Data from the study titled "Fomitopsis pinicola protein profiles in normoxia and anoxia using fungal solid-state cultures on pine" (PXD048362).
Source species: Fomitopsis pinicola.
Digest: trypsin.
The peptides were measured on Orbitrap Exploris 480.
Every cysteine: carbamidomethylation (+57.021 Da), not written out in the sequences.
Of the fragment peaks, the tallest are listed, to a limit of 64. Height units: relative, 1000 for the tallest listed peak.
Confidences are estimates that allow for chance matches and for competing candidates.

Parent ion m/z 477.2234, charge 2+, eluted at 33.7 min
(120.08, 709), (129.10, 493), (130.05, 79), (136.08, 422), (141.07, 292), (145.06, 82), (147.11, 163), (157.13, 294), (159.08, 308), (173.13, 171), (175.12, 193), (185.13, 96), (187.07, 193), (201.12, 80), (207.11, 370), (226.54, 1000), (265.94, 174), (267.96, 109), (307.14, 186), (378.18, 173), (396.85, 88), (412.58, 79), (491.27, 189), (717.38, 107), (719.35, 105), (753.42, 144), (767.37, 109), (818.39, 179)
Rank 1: ADFEIACK
P(correct): 0.99
Intensity explained: 38% | Bonds covered: 5 of 7 | Stretches of unproven order: A1-D2, F3-E4
Marked peaks: 120.08 = Imm-F | 129.10 = y1-H2O+ | 147.11 = y1+ | 159.08 = a2+ | 187.07 = b2+ | 307.14 = y2+ | 378.18 = y3+ | 491.27 = y4+ | 767.37 = y6+